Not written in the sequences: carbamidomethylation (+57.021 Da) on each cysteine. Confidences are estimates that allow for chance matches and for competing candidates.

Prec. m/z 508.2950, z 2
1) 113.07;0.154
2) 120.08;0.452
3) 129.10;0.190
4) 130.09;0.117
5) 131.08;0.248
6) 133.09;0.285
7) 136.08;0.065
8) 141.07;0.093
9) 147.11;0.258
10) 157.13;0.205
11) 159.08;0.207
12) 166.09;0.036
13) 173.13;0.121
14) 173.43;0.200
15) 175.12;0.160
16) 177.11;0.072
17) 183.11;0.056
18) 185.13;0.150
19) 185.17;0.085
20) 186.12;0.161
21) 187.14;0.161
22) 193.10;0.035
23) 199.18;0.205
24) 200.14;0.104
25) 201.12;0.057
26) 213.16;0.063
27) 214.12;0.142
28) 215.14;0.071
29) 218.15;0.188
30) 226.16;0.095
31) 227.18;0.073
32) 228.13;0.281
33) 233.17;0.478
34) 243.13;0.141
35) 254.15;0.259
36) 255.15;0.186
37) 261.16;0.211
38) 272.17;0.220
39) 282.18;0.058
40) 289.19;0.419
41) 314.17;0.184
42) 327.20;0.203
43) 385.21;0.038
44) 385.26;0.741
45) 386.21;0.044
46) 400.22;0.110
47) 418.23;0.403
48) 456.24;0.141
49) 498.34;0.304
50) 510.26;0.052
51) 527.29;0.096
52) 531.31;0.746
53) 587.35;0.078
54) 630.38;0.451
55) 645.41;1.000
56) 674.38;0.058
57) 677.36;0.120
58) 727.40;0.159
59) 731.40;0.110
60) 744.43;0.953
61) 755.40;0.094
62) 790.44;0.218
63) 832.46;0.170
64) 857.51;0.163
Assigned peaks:
  147.11 y1
  218.15 y2
  289.19 y3
  418.23 y4
  531.31 y5
  630.38 y6
  744.43 y7
  857.51 y8
  159.08 b2
  386.21 b4
  727.40 b7
  129.10 y1-18
  130.09 y1-17
  200.14 y2-18
  201.12 y2-17
  400.22 y4-18
  141.07 b2-18
  254.15 b3-18
  131.08 a2
  314.17 internal LEA
  327.20 internal INV
  456.24 internal NVLE
Top candidate: GTINVLEAAK - very high, 99%
PTMs: none | Formula: C44H78N12O15 | Calculated mass: 1014.5710 Da | Mass error: +4.4 ppm | Intensity explained: 43% | Bond coverage: 8 of 9 | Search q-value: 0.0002 | Measured neutral mass: 1014.575 Da

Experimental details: This one is from Arabidopsis thaliana. Sample details: strain: T87 cell line; material: cultured cells; genotype: stably expressing 3xFLAG-10xHis-NRPE1 and GFP; extract: anti-FLAG affinity purified Pol V complex; medium: JPL3 medium. Digested with trypsin. Instrument: Q Exactive; fragmentation: HCD.